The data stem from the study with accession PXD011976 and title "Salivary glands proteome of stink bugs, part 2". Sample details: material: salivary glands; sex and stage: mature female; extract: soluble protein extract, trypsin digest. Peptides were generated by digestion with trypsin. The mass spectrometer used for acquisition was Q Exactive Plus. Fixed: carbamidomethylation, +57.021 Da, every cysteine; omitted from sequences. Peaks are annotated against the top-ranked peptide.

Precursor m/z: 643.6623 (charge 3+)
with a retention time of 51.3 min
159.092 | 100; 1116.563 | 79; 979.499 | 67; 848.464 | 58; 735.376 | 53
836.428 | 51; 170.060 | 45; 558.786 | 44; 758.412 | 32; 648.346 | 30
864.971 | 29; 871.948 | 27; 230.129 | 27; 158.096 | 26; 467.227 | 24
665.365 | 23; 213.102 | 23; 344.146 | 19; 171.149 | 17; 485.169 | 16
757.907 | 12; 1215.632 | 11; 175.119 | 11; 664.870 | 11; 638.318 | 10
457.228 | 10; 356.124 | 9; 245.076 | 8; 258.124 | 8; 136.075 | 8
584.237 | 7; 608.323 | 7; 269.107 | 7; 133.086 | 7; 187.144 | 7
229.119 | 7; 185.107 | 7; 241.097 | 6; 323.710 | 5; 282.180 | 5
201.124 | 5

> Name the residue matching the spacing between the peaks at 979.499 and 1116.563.
That is a gap of 137.064, so it matches histidine (H) (residue mass 137.059).

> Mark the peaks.
175.119 = y1 +R, 648.346 = y5, 735.376 = y6 +S, 848.464 = y7 +L, 979.499 = y8 +M, 1116.563 = y9 +H, 558.786 = y9^2, 1215.632 = y10 +V, 608.323 = y10^2, 836.428 = y14^2, 871.948 = y15^2 +A, 258.124 = b2 +WA, 230.129 = a2, 201.124 = int LS, 229.119 = int EV, 245.076 = int DE, 269.107 = int HM, 344.146 = int DEV, 457.228 = int DEVL, 136.075 = immonium Y, 159.092 = immonium W

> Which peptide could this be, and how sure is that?
WADEVLVHMLSPNVYR
Est. probability: 0.99

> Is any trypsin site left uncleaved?
None present.

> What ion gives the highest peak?
m/z 159.092, ion immonium W, the immonium ion of tryptophan.